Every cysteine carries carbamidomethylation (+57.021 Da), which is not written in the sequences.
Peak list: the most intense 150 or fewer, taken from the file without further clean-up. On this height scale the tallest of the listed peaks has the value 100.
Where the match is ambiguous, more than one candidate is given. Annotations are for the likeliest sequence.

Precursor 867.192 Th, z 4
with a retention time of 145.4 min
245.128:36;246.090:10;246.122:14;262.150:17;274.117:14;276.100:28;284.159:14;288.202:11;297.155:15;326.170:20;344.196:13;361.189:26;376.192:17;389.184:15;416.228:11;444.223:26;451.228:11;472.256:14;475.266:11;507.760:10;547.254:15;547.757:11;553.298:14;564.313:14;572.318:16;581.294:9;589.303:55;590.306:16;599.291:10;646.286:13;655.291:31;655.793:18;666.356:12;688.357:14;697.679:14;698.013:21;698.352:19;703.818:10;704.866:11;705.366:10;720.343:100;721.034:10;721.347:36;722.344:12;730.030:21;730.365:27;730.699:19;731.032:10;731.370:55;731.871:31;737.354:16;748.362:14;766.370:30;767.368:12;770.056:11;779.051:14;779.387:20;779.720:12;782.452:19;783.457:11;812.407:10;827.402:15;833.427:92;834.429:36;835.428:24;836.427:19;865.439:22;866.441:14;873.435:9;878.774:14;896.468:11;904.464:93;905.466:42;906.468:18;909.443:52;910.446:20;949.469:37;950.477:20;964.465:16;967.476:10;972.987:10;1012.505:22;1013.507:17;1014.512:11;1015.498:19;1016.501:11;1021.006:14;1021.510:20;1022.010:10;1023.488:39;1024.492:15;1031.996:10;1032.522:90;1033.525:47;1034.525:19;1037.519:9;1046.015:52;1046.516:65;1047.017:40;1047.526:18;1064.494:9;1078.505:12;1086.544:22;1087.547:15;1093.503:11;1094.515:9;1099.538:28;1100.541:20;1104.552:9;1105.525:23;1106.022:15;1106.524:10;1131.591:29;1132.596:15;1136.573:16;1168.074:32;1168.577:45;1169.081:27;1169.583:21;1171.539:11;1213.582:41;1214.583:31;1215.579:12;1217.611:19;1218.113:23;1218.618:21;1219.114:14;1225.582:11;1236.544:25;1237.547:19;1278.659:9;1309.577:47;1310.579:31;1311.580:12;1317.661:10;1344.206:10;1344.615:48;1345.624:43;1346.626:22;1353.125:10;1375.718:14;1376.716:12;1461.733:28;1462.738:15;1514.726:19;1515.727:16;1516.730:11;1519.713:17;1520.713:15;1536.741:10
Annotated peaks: 262.150 is y2, 376.192 is y3, 475.266 is y4, 589.303 is y5, 720.343 is y6, 833.427 is y7, 904.464 is y8, 1032.522 is y9, 1131.591 is y10, 1278.659 is y11, 1375.718 is y12, 688.357 is y12++, 599.291 is b5, 827.402 is b7, 964.465 is b8, 1093.503 is b9, 547.254 is b9++, 1309.577 is b11, 655.291 is b11++, 703.818 is b12++, 1519.713 is b13, 1046.015 is b19++, 697.679 is b19+++, 730.030 is b20+++, 1168.074 is b21++, 779.051 is b21+++, 1217.611 is b22++, 444.223 is y8-NH3++, 1015.498 is y9-NH3, 507.760 is y9-H2O++, 245.128 is b2-H2O, 646.286 is b11-H2O++, 246.090 is internal-MN, 297.155 is internal-PGAA, 344.196 is internal-PFV, 472.256 is internal-PFVQ, 547.757 is b9++ isotope, 590.306 is y5 isotope, 655.793 is b11++ isotope, 698.013 is b19+++ isotope, 698.352 is b19+++ 2nd isotope, 721.347 is y6 isotope, 722.344 is y6 2nd isotope, 730.365 is b20+++ isotope, 730.699 is b20+++ 2nd isotope, 731.032 is b20+++ 3rd isotope, 779.387 is b21+++ isotope, 779.720 is b21+++ 2nd isotope, 834.429 is y7 isotope, 835.428 is y7 2nd isotope, 836.427 is y7 3rd isotope, 905.466 is y8 isotope, 906.468 is y8 2nd isotope, 1016.501 is y9-NH3 isotope, 1033.525 is y9 isotope, 1034.525 is y9 2nd isotope, 1046.516 is b19++ isotope, 1047.017 is b19++ 2nd isotope, 1047.526 is b19++ 3rd isotope, 1094.515 is b9 isotope, 1132.596 is y10 isotope, 1168.577 is b21++ isotope, 1169.081 is b21++ 2nd isotope, 1169.583 is b21++ 3rd isotope, 1218.113 is b22++ isotope, 1218.618 is b22++ 2nd isotope, 1219.114 is b22++ 3rd isotope, 1310.579 is b11 isotope, 1311.580 is b11 2nd isotope, 1376.716 is y12 isotope, 1520.713 is b13 isotope
Peptide: YVAHQVEHESEPLKPGAAFPFVQALMNVNSR (0.99)
PTMs: none
Calculated monoisotopic mass: 3464.7299 Da
Explained intensity: 56%
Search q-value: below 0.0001
Source protein: 5'-nucleotidase, cytosolic IB b (LOC115574610, A0A671Y2P5)
Residues: 108-138
Taxon: Sparus aurata
Neutral mass: 3464.739 Da

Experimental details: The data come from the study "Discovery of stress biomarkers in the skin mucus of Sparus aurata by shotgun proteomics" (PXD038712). Sample from Sparus aurata. Sample details: material: skin mucus; treatment: hypoxia. The proteins had been digested by trypsin. Instrument for these spectra: Q Exactive.